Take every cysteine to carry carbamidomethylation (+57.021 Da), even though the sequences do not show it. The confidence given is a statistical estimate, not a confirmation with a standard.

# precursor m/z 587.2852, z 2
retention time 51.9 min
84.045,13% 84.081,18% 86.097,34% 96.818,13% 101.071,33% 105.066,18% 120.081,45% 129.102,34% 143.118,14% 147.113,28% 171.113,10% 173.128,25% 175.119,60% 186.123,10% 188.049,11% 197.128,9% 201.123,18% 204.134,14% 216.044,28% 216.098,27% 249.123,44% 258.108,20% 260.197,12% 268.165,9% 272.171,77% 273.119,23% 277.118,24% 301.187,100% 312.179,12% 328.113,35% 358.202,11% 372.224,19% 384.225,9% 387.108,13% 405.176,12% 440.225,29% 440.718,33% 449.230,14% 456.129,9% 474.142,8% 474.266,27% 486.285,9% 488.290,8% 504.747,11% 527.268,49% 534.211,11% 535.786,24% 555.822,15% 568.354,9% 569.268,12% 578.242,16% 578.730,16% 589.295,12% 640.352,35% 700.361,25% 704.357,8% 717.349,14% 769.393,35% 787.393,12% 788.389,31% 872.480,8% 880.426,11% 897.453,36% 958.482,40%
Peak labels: y1 +R at 175.119, y2 +H at 312.179, y4 +SQ at 527.268, y5 +I at 640.352, y6 +E at 769.393, y7 +Q at 897.453, y7++ at 449.230, b2 +FE at 277.118, b3 +Q at 405.176, y7-NH3 at 880.426, y7-H2O++ at 440.225, y7-NH3++ at 440.718, y8-H2O++ at 504.747, a2 at 249.123, Imm-E-H2O at 84.045, Imm-L/I at 86.097, Imm-Q at 101.071, Imm-F at 120.081
Best hit: FEQEISQHR
Chance of being right: 99%
Modifications: none | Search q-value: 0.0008 | Observed mass: 1172.556 Da | Stretches of unproven order: F1-E2, S6-Q7

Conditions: Conditions of this sample: organism: Synechococcus; treatment: cyanophage infection. The peptides result from digestion with trypsin. Data were collected with HCD fragmentation on Q Exactive.